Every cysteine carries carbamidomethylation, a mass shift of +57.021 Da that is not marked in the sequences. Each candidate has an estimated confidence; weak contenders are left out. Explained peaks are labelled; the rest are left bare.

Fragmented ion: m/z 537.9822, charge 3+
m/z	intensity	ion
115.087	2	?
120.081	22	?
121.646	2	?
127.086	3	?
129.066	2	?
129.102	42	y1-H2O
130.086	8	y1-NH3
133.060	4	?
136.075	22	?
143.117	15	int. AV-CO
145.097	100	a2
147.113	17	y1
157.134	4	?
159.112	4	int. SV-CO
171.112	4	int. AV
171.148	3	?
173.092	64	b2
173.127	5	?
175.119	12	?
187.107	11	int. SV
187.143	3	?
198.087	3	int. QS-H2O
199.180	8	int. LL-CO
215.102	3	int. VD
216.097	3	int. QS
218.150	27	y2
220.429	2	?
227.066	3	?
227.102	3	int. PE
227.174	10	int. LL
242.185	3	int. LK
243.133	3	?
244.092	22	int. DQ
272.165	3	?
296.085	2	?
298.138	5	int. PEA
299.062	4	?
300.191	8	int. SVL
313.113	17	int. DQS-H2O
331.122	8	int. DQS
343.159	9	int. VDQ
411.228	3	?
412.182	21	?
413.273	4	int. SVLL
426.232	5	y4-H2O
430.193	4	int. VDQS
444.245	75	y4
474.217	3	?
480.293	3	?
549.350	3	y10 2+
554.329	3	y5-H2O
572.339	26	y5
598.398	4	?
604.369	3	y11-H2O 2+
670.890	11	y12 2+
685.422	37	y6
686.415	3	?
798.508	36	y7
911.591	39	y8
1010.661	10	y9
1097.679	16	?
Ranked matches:
1) TAVDQSVLLLKPEAK (confidence 0.99)
Modifications: none | Bonds covered: 11 of 14 | Measured neutral mass: 1610.925 Da | Peptide ends: one end was not made by the enzyme | Residues the ladder does not order: T1-A2, D4-Q5, P12-E13

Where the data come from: Proteolytic enzyme: trypsin. What were the spectra measured on? Q Exactive Plus.